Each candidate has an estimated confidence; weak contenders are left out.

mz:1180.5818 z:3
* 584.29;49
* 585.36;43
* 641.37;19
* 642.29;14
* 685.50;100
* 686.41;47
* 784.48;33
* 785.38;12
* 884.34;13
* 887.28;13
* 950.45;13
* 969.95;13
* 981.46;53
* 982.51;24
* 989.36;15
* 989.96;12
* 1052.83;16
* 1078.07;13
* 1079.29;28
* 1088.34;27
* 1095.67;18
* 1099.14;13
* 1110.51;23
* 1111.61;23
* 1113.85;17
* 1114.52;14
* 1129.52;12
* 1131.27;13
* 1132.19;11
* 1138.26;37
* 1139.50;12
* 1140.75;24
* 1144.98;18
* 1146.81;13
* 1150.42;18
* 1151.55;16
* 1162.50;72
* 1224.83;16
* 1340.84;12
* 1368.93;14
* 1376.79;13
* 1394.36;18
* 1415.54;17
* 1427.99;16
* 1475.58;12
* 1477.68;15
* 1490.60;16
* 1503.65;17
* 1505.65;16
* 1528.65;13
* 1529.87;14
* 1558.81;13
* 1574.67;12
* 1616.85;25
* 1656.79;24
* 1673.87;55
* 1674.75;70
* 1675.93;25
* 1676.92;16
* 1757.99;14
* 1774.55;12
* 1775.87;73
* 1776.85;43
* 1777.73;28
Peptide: FWETQPVGQFGDVADVSLPDGAIEPPSPLSEVR (prob. 60%)
Annotated peaks:
884.34 → y8
981.46 → y9
1110.51 → y10
989.96 → y19^2
1114.52 → b21-H2O^2
982.51 → y9 M+1

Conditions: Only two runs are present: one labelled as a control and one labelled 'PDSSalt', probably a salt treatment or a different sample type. enzyme=trypsin. Method used for fragmentation: CID. The fragment scans are low resolution (about ±0.5 m/z).